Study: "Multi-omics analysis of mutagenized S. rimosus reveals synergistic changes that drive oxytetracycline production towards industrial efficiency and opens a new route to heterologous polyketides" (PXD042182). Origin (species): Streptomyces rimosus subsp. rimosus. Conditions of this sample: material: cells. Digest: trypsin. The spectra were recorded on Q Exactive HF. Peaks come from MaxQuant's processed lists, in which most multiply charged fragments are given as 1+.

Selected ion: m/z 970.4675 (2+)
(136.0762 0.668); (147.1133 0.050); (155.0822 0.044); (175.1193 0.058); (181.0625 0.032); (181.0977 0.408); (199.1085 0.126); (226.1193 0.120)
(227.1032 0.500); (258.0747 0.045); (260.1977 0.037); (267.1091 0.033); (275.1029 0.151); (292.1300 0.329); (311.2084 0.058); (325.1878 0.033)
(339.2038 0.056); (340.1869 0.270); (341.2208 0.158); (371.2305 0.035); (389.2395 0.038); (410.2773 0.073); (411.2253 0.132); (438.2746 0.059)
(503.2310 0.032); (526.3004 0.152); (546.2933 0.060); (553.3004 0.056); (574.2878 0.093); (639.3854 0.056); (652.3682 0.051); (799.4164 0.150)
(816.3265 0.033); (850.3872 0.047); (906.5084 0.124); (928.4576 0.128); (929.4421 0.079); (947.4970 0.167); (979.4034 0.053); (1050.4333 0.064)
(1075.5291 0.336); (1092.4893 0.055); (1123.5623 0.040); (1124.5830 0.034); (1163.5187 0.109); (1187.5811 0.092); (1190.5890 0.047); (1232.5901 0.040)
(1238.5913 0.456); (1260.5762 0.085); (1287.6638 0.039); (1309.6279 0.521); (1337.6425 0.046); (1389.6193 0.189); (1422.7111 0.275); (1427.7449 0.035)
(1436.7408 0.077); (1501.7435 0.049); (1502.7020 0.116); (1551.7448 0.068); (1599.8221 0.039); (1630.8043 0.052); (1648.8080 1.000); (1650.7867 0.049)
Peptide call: YQPEIAYFEC(cam)LHELK
Confidence: 99%
Mods: carbamidomethylation on C10
Elemental formula: C90H130N20O26S
Calculated monoisotopic mass: 1938.9186 Da
Protein: Ketol-acid reductoisomerase (NADP(+)) (ilvC, A0ABY3YYL1)
Cleavage: one end was not made by the enzyme
What each peak is: 136.08 = Y immonium, 147.11 = y1, 199.11 = int(PE-CO), 226.12 = int(QP), 227.10 = int(PE), 260.20 = y2, 267.11 = int(HE), 275.10 = b2-NH3, 292.13 = b2, 340.19 = int(PEI), 371.23 = y3-H2O, 389.24 = y3, 411.23 = int(PEIA), 526.30 = y4, 574.29 = int(PEIAY), 639.39 = y5, 799.42 = y6, 928.46 = y7, 1075.53 = y8, 1238.59 = y9, 1309.63 = y10, 1422.71 = y11, 1551.74 = y12, 1630.80 = y13-H2O, 1648.81 = y13